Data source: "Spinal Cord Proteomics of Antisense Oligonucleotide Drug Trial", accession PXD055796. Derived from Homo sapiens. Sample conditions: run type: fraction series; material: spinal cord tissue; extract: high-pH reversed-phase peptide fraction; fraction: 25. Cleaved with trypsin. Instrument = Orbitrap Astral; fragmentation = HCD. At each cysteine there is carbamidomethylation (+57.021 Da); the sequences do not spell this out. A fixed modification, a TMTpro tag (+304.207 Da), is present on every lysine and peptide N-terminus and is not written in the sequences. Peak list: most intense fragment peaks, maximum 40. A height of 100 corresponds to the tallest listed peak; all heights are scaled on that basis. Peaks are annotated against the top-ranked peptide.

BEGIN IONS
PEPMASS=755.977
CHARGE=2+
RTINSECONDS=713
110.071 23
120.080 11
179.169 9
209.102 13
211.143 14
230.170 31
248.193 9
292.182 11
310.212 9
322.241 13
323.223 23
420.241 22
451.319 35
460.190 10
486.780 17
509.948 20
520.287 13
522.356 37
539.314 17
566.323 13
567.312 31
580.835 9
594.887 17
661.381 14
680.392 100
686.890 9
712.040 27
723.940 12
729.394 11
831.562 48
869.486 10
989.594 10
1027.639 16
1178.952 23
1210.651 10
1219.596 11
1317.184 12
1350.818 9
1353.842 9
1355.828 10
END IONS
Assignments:
120.080  imm(F)
211.143  internal LP
310.212  internal PLV
420.241  b1
451.319  y1
522.356  y2
539.314  a2
567.312  b2
680.392  b3
831.562  y5
989.594  b6
Peptide call: DFLPLVAK (confidence 0.95)
Modifications: only the fixed ones
Elemental formula: C60[13C]14H121N11[15N]4O17
Calculated monoisotopic mass: 1509.9416 Da
Bonds covered: 5 of 7
Protein match: Dihydropyrimidine dehydrogenase [NADP(+)] (DPYD, Q12882)
Location: 308-315
Protein's organism: Homo sapiens
Precursor neutral mass: 1509.939 Da
Order not fixed by the main ion series: P4-V6